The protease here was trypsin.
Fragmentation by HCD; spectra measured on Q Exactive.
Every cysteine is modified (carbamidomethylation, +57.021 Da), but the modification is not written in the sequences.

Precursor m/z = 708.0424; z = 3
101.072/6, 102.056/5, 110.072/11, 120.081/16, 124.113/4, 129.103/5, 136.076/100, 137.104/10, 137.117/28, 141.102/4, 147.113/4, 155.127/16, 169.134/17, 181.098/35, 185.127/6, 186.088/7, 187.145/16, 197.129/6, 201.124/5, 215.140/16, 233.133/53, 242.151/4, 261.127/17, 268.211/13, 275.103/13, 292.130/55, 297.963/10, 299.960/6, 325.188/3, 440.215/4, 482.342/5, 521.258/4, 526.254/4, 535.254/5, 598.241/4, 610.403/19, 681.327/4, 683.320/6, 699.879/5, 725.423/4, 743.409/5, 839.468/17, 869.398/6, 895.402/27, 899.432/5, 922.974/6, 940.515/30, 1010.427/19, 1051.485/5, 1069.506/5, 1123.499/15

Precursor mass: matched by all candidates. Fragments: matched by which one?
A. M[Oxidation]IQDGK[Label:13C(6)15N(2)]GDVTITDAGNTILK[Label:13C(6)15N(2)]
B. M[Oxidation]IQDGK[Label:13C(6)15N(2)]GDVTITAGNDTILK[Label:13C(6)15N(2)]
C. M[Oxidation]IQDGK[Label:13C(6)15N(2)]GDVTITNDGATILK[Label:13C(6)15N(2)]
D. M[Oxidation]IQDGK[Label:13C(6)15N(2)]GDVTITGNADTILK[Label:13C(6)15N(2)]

C, namely M[Oxidation]IQDGK[Label:13C(6)15N(2)]GDVTITNDGATILK[Label:13C(6)15N(2)]. b and y ion matches: 9 for A, 9 for B, 11 for C and 9 for D.

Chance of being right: 99%
Annotated peaks:
* 101.072 = imm(Q)
* 137.117 = y1-H2O+
* 155.127 = y1+
* 197.129 = b2-CH4SO+
* 233.133 = a2+
* 261.127 = b2+
* 268.211 = y2+
* 325.188 = b3-CH4SO+
* 440.215 = b4-CH4SO+
* 482.342 = y4+
* 526.254 = b10-H2O++
* 535.254 = b10++
* 610.403 = y6+
* 725.423 = y7+
* 839.468 = y8+
* 869.398 = b8+
* 922.974 = y18-NH3++
* 940.515 = y9+
* 1051.485 = b10-H2O+
* 1069.506 = b10+